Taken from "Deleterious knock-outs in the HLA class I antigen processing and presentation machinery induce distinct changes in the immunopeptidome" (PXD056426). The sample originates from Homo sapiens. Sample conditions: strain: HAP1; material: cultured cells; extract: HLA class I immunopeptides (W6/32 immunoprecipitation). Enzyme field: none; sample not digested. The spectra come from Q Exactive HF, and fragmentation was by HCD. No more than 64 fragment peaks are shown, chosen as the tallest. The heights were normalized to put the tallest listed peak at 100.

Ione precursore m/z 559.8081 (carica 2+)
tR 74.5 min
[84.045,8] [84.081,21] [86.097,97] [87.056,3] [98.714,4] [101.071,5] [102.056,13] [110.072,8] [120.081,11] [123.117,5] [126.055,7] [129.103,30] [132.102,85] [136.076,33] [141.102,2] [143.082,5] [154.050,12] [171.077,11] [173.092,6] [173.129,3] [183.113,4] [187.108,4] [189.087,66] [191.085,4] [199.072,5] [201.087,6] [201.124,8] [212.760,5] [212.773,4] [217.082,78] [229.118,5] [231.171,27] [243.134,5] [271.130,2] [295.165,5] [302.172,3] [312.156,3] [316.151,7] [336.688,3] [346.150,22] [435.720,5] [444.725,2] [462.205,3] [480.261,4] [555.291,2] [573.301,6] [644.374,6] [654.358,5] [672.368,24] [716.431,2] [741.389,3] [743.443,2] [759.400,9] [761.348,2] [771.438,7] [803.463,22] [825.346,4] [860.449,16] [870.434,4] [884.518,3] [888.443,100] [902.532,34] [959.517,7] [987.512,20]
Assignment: SEVSRISEVL
Confidence in the match: 0.99
Matched intensity: 73% | Bond coverage: 7 of 9 | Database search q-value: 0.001 | Order not shown by the fragments: S1-E2, R5-I6
What each peak is: 84.045 -> immonium E-H2O; 86.097 -> immonium L/I; 102.056 -> immonium E; 132.102 -> y(1); 173.129 -> int. IS-CO; 183.113 -> int. IS-H2O; 187.108 -> int. VS; 189.087 -> a(2); 199.072 -> b(2)-H2O; 201.124 -> int. IS; 217.082 -> b(2); 229.118 -> int. EV; 231.171 -> y(2); 316.151 -> b(3); 336.688 -> b(6) 2+; 435.720 -> b(8)-H2O 2+; 444.725 -> b(8) 2+; 644.374 -> a(6); 654.358 -> b(6)-H2O; 672.368 -> b(6); 716.431 -> y(6); 741.389 -> b(7)-H2O; 759.400 -> b(7); 803.463 -> y(7); 860.449 -> a(8); 870.434 -> b(8)-H2O; 884.518 -> y(8)-H2O; 888.443 -> b(8); 902.532 -> y(8); 959.517 -> a(9); 987.512 -> b(9)